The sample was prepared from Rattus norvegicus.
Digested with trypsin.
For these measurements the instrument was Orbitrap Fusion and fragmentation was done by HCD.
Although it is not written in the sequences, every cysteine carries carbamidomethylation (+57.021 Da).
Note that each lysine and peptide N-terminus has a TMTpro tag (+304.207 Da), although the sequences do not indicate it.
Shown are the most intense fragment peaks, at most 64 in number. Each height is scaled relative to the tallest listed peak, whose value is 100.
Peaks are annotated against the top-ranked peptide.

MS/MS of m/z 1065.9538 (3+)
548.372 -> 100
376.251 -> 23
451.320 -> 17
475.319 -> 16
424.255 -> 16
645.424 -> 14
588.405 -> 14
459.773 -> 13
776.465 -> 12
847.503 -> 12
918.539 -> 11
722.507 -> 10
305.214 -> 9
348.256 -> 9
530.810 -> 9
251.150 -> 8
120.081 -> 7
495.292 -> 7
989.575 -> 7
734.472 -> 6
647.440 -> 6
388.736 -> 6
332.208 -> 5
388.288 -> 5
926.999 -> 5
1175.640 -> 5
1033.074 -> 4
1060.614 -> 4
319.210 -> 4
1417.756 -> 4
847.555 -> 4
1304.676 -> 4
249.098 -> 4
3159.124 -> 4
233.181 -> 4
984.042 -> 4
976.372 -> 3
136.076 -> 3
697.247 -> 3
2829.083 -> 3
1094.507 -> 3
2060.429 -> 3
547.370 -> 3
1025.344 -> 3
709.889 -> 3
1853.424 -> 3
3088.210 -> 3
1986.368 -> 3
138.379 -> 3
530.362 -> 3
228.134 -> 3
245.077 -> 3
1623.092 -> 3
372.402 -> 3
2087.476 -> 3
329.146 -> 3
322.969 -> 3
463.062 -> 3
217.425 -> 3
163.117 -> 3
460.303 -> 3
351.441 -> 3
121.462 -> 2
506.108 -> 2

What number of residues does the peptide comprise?
26 residues long.

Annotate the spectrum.
451.320 (y1), 548.372 (y2), 647.440 (y3), 734.472 (y4), 847.555 (y5), 376.251 (b1), 475.319 (b2), 588.405 (b3), 645.424 (b4), 776.465 (b5), 847.503 (b6), 918.539 (b7), 989.575 (b8), 1060.614 (b9), 1175.640 (b10), 1304.676 (b11), 1417.756 (b12), 926.999 (b16(2+)), 1033.074 (b18(2+)), 530.362 (y2-H2O), 348.256 (a1), 228.134 (int(VQ)), 245.077 (int(DE)), 251.150 (int(HL)), 329.146 (int(AAAD)), 305.214 (whole tag)

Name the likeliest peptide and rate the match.
#1 AVLGMAAAADELLGQHLVQGVISVPK	0.99